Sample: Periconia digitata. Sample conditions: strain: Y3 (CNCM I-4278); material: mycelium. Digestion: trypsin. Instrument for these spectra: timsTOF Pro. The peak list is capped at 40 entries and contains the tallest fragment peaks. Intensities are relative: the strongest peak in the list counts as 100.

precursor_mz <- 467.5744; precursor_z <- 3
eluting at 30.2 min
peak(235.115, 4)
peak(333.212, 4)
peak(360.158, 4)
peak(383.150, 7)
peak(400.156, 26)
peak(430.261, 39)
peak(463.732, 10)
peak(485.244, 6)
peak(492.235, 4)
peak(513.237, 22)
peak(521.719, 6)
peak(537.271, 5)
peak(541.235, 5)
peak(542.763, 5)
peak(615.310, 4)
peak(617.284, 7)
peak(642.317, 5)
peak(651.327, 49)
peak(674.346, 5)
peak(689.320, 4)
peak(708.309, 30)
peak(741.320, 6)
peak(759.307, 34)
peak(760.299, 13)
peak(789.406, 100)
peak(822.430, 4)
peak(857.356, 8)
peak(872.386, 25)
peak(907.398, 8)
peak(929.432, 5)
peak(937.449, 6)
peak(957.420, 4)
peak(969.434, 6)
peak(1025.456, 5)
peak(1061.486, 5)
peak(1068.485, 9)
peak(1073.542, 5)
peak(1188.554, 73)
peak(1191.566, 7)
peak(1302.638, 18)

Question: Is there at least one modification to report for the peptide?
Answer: No modifications to list.

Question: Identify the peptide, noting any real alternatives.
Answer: VIDFHPFDPVSK, probability 99%

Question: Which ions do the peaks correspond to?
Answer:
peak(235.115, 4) internal-HP
peak(333.212, 4) y3
peak(360.158, 4) none
peak(383.150, 7) none
peak(400.156, 26) internal-DFH
peak(430.261, 39) y4
peak(463.732, 10) y8 2+
peak(485.244, 6) none
peak(492.235, 4) none
peak(513.237, 22) none
peak(521.719, 6) none
peak(537.271, 5) y9 2+
peak(541.235, 5) none
peak(542.763, 5) none
peak(615.310, 4) none
peak(617.284, 7) none
peak(642.317, 5) y11-H2O 2+
peak(651.327, 49) y11 2+
peak(674.346, 5) y6-H2O
peak(689.320, 4) none
peak(708.309, 30) none
peak(741.320, 6) none
peak(759.307, 34) none
peak(760.299, 13) none
peak(789.406, 100) y7
peak(822.430, 4) none
peak(857.356, 8) none
peak(872.386, 25) none
peak(907.398, 8) none
peak(929.432, 5) none
peak(937.449, 6) none
peak(957.420, 4) none
peak(969.434, 6) none
peak(1025.456, 5) none
peak(1061.486, 5) none
peak(1068.485, 9) b9
peak(1073.542, 5) y9
peak(1188.554, 73) y10
peak(1191.566, 7) none
peak(1302.638, 18) none

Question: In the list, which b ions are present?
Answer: b9.

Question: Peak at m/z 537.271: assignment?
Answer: The identity of the m/z 537.271 peak is y9 2+: the last 9 residues (FHPFDPVSK), charge 2+.